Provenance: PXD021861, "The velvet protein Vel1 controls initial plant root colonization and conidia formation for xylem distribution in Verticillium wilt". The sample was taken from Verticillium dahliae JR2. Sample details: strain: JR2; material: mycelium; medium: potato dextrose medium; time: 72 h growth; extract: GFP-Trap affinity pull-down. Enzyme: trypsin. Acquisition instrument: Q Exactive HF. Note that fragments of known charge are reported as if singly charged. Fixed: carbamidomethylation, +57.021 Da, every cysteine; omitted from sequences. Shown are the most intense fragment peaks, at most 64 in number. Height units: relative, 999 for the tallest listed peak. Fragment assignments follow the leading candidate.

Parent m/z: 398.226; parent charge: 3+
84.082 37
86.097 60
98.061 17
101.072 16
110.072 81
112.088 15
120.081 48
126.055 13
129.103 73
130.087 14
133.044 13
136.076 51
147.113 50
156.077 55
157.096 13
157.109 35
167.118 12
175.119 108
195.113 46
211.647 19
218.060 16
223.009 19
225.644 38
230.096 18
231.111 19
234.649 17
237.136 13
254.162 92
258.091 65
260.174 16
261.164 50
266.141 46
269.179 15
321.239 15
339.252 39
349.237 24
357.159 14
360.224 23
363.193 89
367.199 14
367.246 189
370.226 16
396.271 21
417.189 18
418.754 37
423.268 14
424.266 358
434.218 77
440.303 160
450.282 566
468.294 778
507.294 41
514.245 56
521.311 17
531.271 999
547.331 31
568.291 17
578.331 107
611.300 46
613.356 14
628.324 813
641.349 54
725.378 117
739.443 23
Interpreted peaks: 86.097 immonium L/I | 112.088 immonium R-NH3 | 133.044 immonium C(cam) | 157.109 y1-H2O | 167.118 int PP-CO | 175.119 y1 | 195.113 int PP | 225.644 b4-H2O++ | 230.096 int PC-CO | 234.649 b4++ | 237.136 b2-NH3 | 254.162 b2 | 258.091 int PC | 266.141 y4++ | 339.252 a3 | 349.237 b3-H2O | 357.159 int PCV | 363.193 y6++ | 367.246 b3 | 417.189 y3-NH3 | 434.218 y3 | 450.282 b4-H2O | 468.294 b4 | 514.245 y4-NH3 | 531.271 y4 | 547.331 b5-H2O | 611.300 y5-NH3 | 628.324 y5 | 725.378 y6
Candidate peptides:
1) RPITPPPCVR, probability 99%
Modifications: only the fixed ones
Theoretical neutral mass: 1191.6546 Da
Cleavages seen: 7 of 9
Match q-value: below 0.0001
Neutral mass: 1191.656 Da
Residues whose order the peaks leave open: R1-P2, C8-V9